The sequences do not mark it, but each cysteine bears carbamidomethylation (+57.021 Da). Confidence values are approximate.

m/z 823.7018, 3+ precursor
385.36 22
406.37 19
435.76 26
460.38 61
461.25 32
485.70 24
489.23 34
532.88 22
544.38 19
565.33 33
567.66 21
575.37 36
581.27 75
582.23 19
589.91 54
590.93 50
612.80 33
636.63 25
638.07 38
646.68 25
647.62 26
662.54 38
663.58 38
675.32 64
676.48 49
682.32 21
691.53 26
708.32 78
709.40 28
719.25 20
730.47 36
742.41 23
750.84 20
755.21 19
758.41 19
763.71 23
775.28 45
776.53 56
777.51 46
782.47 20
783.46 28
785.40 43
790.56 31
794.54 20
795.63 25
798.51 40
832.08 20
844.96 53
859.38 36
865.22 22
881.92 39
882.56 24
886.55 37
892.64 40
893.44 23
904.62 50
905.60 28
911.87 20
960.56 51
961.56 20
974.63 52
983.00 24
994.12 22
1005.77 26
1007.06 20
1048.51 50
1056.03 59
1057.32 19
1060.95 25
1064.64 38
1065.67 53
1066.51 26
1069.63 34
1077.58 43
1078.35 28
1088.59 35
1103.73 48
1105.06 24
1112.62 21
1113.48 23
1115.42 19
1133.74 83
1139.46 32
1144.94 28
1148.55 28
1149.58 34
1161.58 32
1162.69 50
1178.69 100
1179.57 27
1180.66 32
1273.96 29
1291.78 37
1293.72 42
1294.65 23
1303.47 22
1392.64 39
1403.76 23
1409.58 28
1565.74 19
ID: RGM(+15.99)GAWPSW(+31.99)TLNCQNSDTLAR
Posterior probability: 80%
Alternatives: RGMGAW(+15.99)PSW(+31.99)TLNCQNSDTLAR [5%]; something else [15%]
Source protein: Lysozyme like 4 (LYZL4, A0A8D1GZ77)
Taxon: Sus scrofa
Precursor neutral mass: 2468.084 Da
Identified fragments under the best match: 460.38 = y4 | 489.23 = b5 | 532.88 = y9(2+) | 575.37 = y5 | 589.91 = y10(2+) or b10(2+) | 646.68 = y11(2+) or b11(2+) | 662.54 = y6 | 675.32 = b6 | 758.41 = y7-H2O | 776.53 = y7 | 783.46 = b13(2+) | 859.38 = b8 | 904.62 = y8 or b15(2+) | 1005.77 = b17(2+) | 1056.03 = b18(2+) | 1064.64 = y9 | 1077.58 = b9 | 1112.62 = b19(2+) | 1178.69 = y10 or b10 | 1291.78 = y11 or b11 | 1392.64 = y12 | 1565.74 = b13

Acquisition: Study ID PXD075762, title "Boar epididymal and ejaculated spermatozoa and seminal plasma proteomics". Taxonomy: Sus scrofa domesticus. The study characterises the proteomes of boar epididymal spermatozoa, ejaculated spermatozoa and seminal plasma to identify seminal plasma proteins bound to ejaculated sperm. Pooled samples from several boars were separated by SDS-PAGE into 20 gel bands each, and each band was analysed by nanoLC-MS/MS, in technical triplicate for the sperm samples. Proteins were subjected to digestion with trypsin. Acquisition details: instrument LTQ Orbitrap Velos, fragmentation CID. Low-resolution MS/MS; allow 0.5 m/z on fragment masses.